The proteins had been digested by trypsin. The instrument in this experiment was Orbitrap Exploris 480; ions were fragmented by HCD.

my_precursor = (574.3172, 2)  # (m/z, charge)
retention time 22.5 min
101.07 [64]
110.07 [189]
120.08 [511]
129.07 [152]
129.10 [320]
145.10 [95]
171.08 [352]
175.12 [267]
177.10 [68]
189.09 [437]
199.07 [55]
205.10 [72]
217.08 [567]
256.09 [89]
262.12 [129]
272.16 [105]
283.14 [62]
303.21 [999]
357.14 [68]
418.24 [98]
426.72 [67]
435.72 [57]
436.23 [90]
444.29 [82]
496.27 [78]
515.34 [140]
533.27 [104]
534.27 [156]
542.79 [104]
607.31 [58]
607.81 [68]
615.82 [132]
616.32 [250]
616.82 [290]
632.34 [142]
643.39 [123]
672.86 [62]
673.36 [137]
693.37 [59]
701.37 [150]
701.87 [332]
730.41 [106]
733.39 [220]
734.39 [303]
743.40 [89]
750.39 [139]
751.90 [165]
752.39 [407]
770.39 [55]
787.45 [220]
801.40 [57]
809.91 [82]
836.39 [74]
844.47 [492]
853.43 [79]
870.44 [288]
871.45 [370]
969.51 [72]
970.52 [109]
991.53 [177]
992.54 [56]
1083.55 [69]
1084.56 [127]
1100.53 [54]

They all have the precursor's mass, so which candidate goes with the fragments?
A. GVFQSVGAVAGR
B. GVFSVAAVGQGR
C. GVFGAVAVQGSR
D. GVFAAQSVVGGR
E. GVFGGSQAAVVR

Result: E, GVFGGSQAAVVR. Matched ions (b and y): 4 for A, 5 for B, 5 for C, 4 for D and 8 for E.

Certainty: secure
Peak labels:
immonium Q: 101.07
immonium F: 120.08
a2: 129.10
y1: 175.12
internal FGG: 262.12
y4: 444.29
y10²⁺: 496.27
y6: 643.39
y7: 730.41
y8: 787.45
y9: 844.47
y10: 991.53